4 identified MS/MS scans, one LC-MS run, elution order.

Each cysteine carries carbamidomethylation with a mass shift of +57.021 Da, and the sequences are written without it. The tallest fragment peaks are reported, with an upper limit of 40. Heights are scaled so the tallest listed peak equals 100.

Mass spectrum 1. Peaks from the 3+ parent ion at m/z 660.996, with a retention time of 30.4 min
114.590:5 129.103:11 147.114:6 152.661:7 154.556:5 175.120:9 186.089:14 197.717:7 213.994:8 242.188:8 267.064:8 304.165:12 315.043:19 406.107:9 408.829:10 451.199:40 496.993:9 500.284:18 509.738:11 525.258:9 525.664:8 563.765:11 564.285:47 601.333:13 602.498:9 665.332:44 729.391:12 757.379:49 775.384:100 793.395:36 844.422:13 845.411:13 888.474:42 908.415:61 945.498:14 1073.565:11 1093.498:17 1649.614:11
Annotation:
ion	m/z
y1	175.120
GQ internal	186.089
b2	242.188
y2	304.165
y3	451.199
b4	500.284
y8-18(2+)	509.738
y4	564.285
y5-64	601.333
y5	665.332
y6-64	729.391
b7-18	757.379
b7	775.384
y6	793.395
y7-64	844.422
b8	888.474
y7	908.415
b9	945.498
b10	1073.565
y9	1093.498
Rank 1: KLEESSTIGQDQTLM[Oxidation]ER (confidence 99%)
Modifications: oxidation on M15
Molecular formula: C80H137N23O33S
From protein: SRSF protein kinase 1 (SRPK1, Q96SB4)
Location: 329-345

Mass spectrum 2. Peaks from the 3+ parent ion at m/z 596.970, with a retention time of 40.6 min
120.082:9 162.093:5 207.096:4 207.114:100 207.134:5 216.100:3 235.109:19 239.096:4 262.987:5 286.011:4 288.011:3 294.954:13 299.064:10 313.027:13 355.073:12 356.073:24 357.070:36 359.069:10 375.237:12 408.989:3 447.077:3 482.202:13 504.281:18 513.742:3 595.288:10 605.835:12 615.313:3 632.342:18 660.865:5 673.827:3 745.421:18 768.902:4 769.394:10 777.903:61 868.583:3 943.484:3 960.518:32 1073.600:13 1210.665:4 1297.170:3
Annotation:
ion	m/z
immonium F	120.082
a2	207.114
SQ internal	216.100
b2	235.109
y3	375.237
SEQH internal	482.202
y4	504.281
b9-18(2+)	513.742
y10(2+)	605.835
y5-17	615.313
y5	632.342
y11-18(2+)	660.865
y6	745.421
y13-18(2+)	768.902
y13-17(2+)	769.394
y13(2+)	777.903
y8-17	943.484
y8	960.518
y9	1073.600
y10	1210.665
Rank 1: SFSEQHISQLQESIR (confidence 99%)
Modifications: none
Molecular formula: C76H121N23O27
From protein: SRSF protein kinase 1 (SRPK1, Q96SB4)
Location: 436-450

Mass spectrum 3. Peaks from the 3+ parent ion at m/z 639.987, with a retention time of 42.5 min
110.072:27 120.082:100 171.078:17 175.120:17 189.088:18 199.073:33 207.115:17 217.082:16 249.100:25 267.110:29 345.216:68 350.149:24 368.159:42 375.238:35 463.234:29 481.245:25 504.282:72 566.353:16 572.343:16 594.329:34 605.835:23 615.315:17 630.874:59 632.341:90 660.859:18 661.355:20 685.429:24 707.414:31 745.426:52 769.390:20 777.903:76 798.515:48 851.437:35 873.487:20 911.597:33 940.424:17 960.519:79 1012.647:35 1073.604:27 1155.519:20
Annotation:
ion	m/z
immonium H	110.072
immonium F	120.082
y1	175.120
a2	189.088
b2-18	199.073
b2	217.082
y3	375.238
y4	504.282
y10(2+)	605.835
y5-17	615.315
y5	632.341
y11-18(2+)	660.859
y11-17(2+)	661.355
y6	745.426
y13-17(2+)	769.390
y13(2+)	777.903
y14(2+)	851.437
y7	873.487
b8-18	940.424
y8	960.519
y9	1073.604
b10-18	1155.519
Rank 1: Q[Deamidated]SFSEQHISQLQESIR (confidence 99%)
Modifications: deamidation on Q1
Molecular formula: C81H128N24O30
From protein: SRSF protein kinase 1 (SRPK1, Q96SB4)
Location: 435-450

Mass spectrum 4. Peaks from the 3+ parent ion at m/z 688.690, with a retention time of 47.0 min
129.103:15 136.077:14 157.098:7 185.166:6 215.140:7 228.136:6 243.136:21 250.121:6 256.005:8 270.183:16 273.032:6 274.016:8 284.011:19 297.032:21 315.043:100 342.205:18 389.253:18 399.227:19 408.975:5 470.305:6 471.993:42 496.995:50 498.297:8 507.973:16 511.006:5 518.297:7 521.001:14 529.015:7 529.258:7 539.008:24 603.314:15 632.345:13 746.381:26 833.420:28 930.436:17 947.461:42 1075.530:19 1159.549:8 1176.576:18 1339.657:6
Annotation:
ion	m/z
a2	129.103
immonium Y	136.077
b2	157.098
TL internal	215.140
IN internal	228.136
IE internal	243.136
b3	270.183
VIE internal	342.205
y3	389.253
b4	399.227
b5	498.297
y4	518.297
y9-18(2+)	529.258
y5	632.345
y6	746.381
y7	833.420
y8-17	930.436
y8	947.461
y9	1075.530
y10-17	1159.549
y10	1176.576
Rank 1: GVIEVINYTQNSNNETLR (confidence 99%)
Modifications: none
Molecular formula: C87H142N26O32
From protein: SRSF protein kinase 1 (SRPK1, Q96SB4)
Location: 358-375

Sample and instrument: The sample under study is from Homo sapiens. Fragmented using HCD.